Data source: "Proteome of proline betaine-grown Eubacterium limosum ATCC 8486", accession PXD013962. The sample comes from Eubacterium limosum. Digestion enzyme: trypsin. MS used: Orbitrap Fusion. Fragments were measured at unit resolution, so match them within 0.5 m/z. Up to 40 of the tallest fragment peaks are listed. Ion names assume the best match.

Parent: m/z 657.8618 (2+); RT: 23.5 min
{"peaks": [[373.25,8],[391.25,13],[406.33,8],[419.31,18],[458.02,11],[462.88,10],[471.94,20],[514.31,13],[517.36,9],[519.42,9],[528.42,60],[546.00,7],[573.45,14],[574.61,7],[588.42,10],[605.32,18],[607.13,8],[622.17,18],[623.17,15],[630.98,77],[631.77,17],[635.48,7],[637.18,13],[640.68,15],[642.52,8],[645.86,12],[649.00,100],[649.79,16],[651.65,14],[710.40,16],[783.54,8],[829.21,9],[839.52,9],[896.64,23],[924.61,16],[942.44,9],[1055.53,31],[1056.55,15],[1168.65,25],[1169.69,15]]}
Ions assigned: y3 +LIK at 373.25; y5 +SI at 573.45; y6 +H at 710.40; y7 +E at 839.52; y8 +G at 896.64; y9++ +H at 517.36; y10++ +G at 546.00; b4 at 419.31; b6 +GE at 605.32; b9 +HSI at 942.44; b9++ at 471.94; b10 +L at 1055.53; b10++ at 528.42; b11 +I at 1168.65; b8-H2O++ at 406.33; a4 at 391.25; precursor-H2O++ at 649.00; y5 isotope at 574.61; b10 isotope at 1056.55; b11 isotope at 1169.69
Peptide candidates:
1) [Gln->pyro-Glu]-QLGHGEHSILIK, probability 0.99
Modifications: cyclisation to pyroglutamate on the N-terminus
Calculated monoisotopic mass: 1313.7092 Da
Bond coverage: 9 of 11
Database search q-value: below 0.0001
Precursor neutral mass: 1313.709 Da
Order taken from the database: Q1-L2, S8-I9